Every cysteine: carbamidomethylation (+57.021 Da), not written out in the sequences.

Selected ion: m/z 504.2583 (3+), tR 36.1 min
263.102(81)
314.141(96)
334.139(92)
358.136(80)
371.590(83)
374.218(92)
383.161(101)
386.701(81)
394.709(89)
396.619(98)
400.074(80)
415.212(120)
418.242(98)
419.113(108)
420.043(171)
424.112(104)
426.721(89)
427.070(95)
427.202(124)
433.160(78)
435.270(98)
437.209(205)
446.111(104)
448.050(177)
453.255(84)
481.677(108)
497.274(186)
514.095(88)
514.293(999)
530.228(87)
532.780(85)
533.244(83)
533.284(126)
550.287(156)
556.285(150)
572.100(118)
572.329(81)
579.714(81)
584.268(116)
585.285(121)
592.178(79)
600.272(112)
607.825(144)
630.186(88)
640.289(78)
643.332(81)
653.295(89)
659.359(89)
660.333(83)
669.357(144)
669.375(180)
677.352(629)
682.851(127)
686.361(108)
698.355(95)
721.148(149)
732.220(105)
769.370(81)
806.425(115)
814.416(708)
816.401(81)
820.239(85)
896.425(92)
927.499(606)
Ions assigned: 263.102 is b2+ | 334.139 is b3+ | 435.270 is internal ALHL | 437.209 is internal DALH | 497.274 is y4-NH3+ | 514.293 is y4+ | 532.780 is y8++ | 556.285 is a5+ | 584.268 is b5+ | 659.359 is y5-H2O+ | 660.333 is y5-NH3+ | 677.352 is y5+ | 814.416 is y6+ | 816.401 is b7-H2O+ | 927.499 is y7+
Rank 1: FDALHLHYPIER
Conf.: 0.99
Modified residues: none
Theoretical neutral mass: 1509.7728 Da
Matched intensity: 45%
Bond coverage: 7 of 11
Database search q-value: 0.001
Neutral mass: 1509.753 Da
Residues the ladder does not order: F1-D2, P9-R12

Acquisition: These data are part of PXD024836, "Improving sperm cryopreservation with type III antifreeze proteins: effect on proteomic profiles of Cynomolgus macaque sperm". Sample conditions: organism: Macaca fascicularis; material: sperm. The protease here was trypsin. Mass spectrometer used: timsTOF Pro.